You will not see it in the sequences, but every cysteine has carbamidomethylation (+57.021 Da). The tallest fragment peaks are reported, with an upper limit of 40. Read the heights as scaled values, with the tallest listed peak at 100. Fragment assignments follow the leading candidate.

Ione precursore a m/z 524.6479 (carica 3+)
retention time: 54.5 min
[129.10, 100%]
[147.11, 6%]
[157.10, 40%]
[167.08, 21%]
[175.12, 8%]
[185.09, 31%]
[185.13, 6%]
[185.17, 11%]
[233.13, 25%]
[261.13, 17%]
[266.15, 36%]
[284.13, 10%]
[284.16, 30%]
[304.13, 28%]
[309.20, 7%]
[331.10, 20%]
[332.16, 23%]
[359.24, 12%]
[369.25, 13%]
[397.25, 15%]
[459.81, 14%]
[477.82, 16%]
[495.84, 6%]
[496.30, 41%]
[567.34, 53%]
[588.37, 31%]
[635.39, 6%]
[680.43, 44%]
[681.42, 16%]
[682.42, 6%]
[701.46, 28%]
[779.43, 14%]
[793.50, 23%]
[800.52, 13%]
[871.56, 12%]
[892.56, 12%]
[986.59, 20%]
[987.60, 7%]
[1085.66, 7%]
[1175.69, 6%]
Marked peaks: 175.12 (y1) | 359.24 (y3) | 496.30 (y4) | 567.34 (y5) | 680.43 (y6) | 793.50 (y7) | 892.56 (y8) | 1175.69 (y11) | 185.09 (b2) | 284.16 (b3) | 397.25 (b4) | 779.43 (b8) | 167.08 (b2-H2O) | 266.15 (b3-H2O) | 987.60 (b10-H2O) | 157.10 (a2) | 369.25 (a4) | 185.13 (int(LA))
Top candidate: PSVIGPQ(deam)VLLAHLAR, near certain, 99%
Modified residues: deamidation on Q7; Precursor mass error: +1.5 ppm; Intensity explained: 49%; Bonds covered: 10 of 14; Species: Homo sapiens; Observed mass: 1570.922 Da; Order taken from the database: P1-S2, G5-Q7, L13-A14

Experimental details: Source organism: Homo sapiens. These are HCD spectra.